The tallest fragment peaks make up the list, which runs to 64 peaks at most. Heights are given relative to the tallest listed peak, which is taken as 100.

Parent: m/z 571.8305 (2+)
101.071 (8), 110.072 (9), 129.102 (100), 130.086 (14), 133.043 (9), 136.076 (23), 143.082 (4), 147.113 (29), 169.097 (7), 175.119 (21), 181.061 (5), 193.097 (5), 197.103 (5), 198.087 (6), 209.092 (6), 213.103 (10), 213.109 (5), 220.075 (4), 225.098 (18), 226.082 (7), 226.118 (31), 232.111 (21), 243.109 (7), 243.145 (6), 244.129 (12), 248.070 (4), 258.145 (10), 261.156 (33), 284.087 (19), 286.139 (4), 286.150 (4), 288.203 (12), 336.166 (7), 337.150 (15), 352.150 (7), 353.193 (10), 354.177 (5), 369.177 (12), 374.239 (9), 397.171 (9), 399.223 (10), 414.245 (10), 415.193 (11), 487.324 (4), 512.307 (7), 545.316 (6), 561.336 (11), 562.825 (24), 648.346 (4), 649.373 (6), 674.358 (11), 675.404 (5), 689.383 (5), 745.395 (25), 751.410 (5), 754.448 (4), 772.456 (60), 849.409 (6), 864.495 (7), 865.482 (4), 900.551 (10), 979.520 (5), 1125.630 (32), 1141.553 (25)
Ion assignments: 129.102 (y1-H2O), 772.456 (y7), 261.156 (y2), 147.113 (y1), 562.825 (p-H2O^2), 225.098 (b2-H2O), 130.086 (y1-NH3), 244.129 (y2-NH3), 353.193 (b3-H2O), 900.551 (y8), 399.223 (internal PSTL), 374.239 (y3), 101.071 (a1), 226.082 (b2-NH3), 512.307 (internal PSTLL), 243.109 (b2), 864.495 (b8-H2O), 243.145 (y2-H2O), 354.177 (b3-NH3), 751.410 (b7-H2O), 979.520 (b9-NH3), 675.404 (y6), 754.448 (y7-H2O), 487.324 (y4), 865.482 (b8-NH3), 286.139 (internal PST)
Top candidate: QNKPSTLLNK, probability 99%
Molecular formula: C49H87N15O16; Bonds covered: 7 of 9; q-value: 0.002; Measured neutral mass: 1141.646 Da; Residues whose order the peaks leave open: Q1-N2, S5-T6

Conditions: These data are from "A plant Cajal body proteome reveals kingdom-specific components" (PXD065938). The sample under study is from Nicotiana benthamiana. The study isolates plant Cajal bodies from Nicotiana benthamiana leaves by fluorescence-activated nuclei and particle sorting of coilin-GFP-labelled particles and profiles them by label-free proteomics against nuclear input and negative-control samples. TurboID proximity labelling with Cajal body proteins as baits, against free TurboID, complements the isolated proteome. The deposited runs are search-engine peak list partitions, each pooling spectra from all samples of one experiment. Recorded for this sample: material: leaf; extract: streptavidin-enriched biotinylated proteins; treatment: biotin labelling; method: Q Exactive HF, top7; pooled peak list. Digestion of the proteins employed trypsin. Note that fragments of known charge are reported as if singly charged.